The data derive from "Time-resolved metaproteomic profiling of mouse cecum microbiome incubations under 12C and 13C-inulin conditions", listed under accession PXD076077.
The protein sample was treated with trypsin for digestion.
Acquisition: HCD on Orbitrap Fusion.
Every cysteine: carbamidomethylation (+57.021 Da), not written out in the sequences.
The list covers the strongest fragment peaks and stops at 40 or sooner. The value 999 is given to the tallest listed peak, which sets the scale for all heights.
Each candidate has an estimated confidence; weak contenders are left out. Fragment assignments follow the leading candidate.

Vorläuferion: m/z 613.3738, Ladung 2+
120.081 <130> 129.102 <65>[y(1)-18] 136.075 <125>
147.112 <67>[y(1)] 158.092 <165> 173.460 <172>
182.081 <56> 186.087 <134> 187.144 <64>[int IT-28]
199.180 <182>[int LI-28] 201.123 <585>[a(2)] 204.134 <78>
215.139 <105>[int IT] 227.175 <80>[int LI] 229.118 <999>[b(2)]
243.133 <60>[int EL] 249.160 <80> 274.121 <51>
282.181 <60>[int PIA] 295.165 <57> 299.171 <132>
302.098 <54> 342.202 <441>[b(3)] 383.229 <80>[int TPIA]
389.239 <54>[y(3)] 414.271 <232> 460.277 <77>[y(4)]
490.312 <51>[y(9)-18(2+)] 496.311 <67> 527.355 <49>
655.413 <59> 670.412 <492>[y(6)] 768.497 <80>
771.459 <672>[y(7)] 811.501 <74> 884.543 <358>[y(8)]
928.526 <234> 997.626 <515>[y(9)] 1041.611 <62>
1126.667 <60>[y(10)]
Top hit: VELITPIAIEK [0.99]
Elemental formula: C57H100N12O17 | Precursor error: +0.1 ppm | Intensity explained: 71% | Cleavages seen: 8 of 10 | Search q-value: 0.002 | Neutral mass: 1224.733 Da | Specificity: one end was not made by the enzyme